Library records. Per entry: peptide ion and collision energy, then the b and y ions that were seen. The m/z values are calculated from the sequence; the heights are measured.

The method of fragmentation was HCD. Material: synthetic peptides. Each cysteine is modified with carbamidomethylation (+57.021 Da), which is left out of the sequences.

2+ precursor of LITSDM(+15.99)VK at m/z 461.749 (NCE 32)
147.113(6) "y1"
227.175(21) "b2"
246.181(4) "y2"
328.223(1) "b3"
393.217(8) "y3"
508.244(6) "y4"
595.276(16) "y5"
696.323(100) "y6"
809.407(9) "y7"

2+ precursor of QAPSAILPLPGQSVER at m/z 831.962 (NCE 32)
175.119(6) "y1"
200.103(6) "b2"
297.156(2) "b3"
455.225(4) "b5"
490.262(2) "y4"
491.769(1) "y9²⁺"
548.311(3) "y10²⁺"
568.309(6) "b6"
681.393(4) "b7"
732.414(3) "y14²⁺"
772.395(21) "y7"
885.479(3) "y8"
982.532(100) "y9"
1095.616(28) "y10"
1208.700(10) "y11"
1279.737(4) "y12"
1366.769(2) "y13"
1463.822(10) "y14"

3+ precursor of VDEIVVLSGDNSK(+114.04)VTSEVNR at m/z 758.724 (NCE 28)
175.119(9) "y1"
215.103(49) "b2"
289.162(13) "y2"
344.145(88) "b3"
388.230(9) "y3"
457.229(58) "b4"
517.273(12) "y4"
556.298(45) "b5"
604.305(41) "y5"
655.366(18) "b6"
681.834(15) "y11²⁺"
705.353(100) "y6"
710.345(21) "y12²⁺"
753.861(70) "y13²⁺"
768.450(11) "b7"
804.421(65) "y7"
810.403(87) "y14²⁺"
859.937(76) "y15²⁺"
909.471(63) "y16²⁺"
966.013(14) "y17²⁺"
1030.535(21) "y18²⁺"
1133.591(16) "y9"
1506.714(12) "y13"

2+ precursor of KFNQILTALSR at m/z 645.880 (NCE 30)
175.119(13) "y1"
262.151(10) "y2"
276.171(22) "b2"
375.235(9) "y3"
446.272(15) "y4"
451.277(1) "y8²⁺"
508.298(2) "y9²⁺"
518.272(5) "b4"
547.320(40) "y5"
581.833(4) "y10²⁺"
631.356(20) "b5"
660.404(100) "y6"
744.440(9) "b6"
773.488(51) "y7"
845.488(3) "b7"
901.547(24) "y8"
916.525(4) "b8"
1015.589(67) "y9"
1029.609(3) "b9"
1116.641(1) "b10"
1162.658(53) "y10"

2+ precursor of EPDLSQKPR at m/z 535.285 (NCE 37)
175.119(20) "y1"
272.172(60) "y2"
308.182(9) "y5²⁺"
342.130(2) "b3"
364.724(11) "y6²⁺"
400.267(27) "y3"
422.238(7) "y7²⁺"
470.764(12) "y8²⁺"
528.325(33) "y4"
615.357(100) "y5"
728.441(22) "y6"
843.468(38) "y7"
940.521(1) "y8"

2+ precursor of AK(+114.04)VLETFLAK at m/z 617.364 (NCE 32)
147.113(10) "y1"
218.150(17) "y2"
314.182(24) "b2"
331.234(12) "y3"
413.251(22) "b3"
478.302(9) "y4"
526.335(4) "b4"
579.350(17) "y5"
581.845(17) "y9²⁺"
655.377(3) "b5"
708.393(25) "y6"
756.425(4) "b6"
821.477(67) "y7"
903.493(6) "b7"
920.545(100) "y8"
1016.578(3) "b8"
1087.615(1) "b9"